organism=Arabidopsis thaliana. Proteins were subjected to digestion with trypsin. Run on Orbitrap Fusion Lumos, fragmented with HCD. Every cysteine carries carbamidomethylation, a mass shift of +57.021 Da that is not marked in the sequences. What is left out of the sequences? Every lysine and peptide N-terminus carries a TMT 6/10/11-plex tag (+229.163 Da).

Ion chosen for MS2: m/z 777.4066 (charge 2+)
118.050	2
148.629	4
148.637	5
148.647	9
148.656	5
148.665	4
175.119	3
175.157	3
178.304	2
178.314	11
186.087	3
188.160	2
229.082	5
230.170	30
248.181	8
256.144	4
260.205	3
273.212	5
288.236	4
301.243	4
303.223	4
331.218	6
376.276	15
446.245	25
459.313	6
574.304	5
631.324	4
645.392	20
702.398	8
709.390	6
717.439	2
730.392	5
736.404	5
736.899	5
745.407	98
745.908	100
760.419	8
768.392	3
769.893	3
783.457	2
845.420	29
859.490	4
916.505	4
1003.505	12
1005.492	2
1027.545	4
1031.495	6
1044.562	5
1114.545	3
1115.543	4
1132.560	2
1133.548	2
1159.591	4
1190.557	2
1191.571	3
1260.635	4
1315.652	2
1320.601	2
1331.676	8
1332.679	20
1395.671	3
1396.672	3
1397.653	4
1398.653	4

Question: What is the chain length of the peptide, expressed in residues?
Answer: 9 residues.

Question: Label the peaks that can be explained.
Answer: 230.170 -> intact tag, 303.223 -> a1, 331.218 -> b1, 376.276 -> y1, 446.245 -> b2, 459.313 -> y2-64, 574.304 -> b3, 631.324 -> b4, 645.392 -> y3-64, 702.398 -> a5, 709.390 -> y3, 730.392 -> b5, 745.407 -> p-64(2+), 745.908 -> p-64(2+) M+1, 760.419 -> y4-64, 845.420 -> b6, 859.490 -> y5-64, 916.505 -> y6-64, 1003.505 -> a7, 1031.495 -> b7, 1044.562 -> y7-64, 1159.591 -> y8-64

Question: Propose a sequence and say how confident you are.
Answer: TDQGVDWM[Oxidation]K
Match confidence: confident

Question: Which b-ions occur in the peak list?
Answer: b1, b2, b3, b4, b5, b6 and b7.

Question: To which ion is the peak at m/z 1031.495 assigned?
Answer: The signal at m/z 1031.495 is annotated b7: the first 7 residues (TDQGVDW), charge 1+.